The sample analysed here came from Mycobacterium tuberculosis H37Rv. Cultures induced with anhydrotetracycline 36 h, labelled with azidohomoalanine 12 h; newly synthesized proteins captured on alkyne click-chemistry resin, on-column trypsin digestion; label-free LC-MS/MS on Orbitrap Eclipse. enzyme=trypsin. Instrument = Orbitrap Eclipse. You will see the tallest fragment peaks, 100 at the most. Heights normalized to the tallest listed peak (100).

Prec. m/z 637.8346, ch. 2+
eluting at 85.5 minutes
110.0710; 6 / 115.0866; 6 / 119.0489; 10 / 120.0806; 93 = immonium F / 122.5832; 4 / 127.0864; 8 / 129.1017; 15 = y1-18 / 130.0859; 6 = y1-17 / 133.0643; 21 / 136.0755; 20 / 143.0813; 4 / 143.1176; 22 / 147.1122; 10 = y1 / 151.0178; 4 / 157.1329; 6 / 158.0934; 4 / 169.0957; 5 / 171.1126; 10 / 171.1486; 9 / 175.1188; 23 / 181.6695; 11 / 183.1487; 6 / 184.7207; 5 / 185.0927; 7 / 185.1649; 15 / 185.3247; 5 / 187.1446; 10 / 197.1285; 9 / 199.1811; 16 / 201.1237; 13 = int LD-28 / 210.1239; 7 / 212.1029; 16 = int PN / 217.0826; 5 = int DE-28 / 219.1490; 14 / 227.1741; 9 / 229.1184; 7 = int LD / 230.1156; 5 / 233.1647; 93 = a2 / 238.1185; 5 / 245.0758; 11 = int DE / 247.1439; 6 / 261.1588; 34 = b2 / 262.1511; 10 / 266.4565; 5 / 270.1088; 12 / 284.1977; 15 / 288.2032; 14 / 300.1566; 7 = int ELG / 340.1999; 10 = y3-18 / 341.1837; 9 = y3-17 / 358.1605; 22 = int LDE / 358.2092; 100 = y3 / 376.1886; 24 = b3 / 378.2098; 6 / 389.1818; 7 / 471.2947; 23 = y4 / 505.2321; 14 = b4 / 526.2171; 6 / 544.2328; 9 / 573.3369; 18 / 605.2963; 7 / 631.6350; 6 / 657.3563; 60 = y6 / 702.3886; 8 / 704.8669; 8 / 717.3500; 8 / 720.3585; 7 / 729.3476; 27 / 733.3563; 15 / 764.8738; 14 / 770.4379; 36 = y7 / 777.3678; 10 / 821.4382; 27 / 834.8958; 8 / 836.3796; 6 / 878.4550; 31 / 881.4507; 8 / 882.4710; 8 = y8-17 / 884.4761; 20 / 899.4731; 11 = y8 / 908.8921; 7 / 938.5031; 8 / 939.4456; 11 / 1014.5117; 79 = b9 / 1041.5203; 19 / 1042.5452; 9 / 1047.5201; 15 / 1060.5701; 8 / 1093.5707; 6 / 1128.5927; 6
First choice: FLDELGELPNK
Posterior probability: 99%
Elemental formula: C58H91N13O19 | Theoretical neutral mass: 1273.6554 Da | Explained intensity: 50% | Backbone bonds with an ion: 8 of 10 | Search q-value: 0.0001 | Protein: Putative diacyglycerol O-acyltransferase Rv3480c (Rv3480c, P9WKA7) | Location: 309-319 | Protein's organism: Mycobacterium tuberculosis | Observed mass: 1273.655 Da
Probable second peptide in the scan: GILVAPGDFYGPGGAQHVR (3+), giving 171.1126 b2 | 175.1188 y1 | 284.1977 b3 | 821.4382 y8 | 878.4550 y9 | 1041.5203 y10